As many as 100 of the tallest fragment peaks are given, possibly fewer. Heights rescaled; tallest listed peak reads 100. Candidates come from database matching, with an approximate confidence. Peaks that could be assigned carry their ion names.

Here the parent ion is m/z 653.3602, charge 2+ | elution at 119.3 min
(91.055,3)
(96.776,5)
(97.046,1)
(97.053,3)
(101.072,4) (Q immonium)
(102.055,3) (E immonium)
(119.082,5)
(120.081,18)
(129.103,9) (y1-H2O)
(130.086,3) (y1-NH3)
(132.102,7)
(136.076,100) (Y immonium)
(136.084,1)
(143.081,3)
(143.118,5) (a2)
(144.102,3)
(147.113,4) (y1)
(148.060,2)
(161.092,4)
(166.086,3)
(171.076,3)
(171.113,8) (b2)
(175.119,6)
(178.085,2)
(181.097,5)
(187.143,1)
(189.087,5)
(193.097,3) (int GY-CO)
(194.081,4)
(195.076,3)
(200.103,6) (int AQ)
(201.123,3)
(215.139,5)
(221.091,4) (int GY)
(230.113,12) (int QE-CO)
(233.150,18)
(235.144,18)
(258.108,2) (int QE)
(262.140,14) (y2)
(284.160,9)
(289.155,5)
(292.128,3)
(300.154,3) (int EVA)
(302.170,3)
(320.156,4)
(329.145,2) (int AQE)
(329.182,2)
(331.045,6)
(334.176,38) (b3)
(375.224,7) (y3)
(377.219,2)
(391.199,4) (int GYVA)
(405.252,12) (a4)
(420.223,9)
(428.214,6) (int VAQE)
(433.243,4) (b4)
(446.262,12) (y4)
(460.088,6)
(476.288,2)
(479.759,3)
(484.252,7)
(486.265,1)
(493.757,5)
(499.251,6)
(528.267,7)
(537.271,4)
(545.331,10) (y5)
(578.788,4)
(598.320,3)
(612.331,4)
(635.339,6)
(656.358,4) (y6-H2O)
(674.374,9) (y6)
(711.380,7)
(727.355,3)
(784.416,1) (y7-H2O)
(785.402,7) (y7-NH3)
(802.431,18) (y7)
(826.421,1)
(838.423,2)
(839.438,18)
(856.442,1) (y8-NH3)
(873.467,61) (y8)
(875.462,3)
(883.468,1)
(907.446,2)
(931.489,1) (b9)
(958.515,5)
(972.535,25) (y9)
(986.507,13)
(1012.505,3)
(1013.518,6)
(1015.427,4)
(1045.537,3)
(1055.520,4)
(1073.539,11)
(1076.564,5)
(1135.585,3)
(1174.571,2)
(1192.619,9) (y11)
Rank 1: IGYVAQEVAIDK, 0.45; alternatively LGYVAQEVAIDK, 0.45

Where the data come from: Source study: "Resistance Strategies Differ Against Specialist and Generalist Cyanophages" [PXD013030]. Conditions of this sample: organism: Synechococcus; treatment: cyanophage infection. enzyme=trypsin. Instrument: Q Exactive (fragmentation by HCD).